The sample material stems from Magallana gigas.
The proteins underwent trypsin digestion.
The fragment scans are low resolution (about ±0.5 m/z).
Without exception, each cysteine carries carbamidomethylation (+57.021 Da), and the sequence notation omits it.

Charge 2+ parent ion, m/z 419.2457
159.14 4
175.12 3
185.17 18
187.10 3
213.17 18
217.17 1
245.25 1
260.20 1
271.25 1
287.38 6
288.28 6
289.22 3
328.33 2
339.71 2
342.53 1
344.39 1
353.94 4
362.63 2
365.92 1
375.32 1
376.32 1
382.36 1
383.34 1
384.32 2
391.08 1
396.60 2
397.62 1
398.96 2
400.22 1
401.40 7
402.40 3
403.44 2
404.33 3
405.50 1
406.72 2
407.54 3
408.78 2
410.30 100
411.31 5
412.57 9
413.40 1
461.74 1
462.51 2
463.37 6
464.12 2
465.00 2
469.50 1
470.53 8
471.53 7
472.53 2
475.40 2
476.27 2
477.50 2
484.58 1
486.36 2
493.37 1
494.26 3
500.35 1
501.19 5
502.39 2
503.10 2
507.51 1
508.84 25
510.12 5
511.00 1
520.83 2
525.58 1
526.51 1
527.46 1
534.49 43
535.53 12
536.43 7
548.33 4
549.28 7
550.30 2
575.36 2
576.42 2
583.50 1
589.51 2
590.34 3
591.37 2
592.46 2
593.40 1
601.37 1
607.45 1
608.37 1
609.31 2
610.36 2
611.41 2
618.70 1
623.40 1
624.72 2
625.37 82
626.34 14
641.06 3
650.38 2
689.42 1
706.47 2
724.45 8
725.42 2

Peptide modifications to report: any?
None.

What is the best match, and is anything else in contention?
IVDQHLL
Conf.: secure, 99%
Close rivals: none

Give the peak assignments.
* 625.37 = y5
* 724.45 = y6
* 213.17 = b2
* 185.17 = a2
* 410.30 = precursor-H2O++
* 626.34 = y5 13C
* 725.42 = y6 13C

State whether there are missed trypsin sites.
No.

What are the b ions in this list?
b2.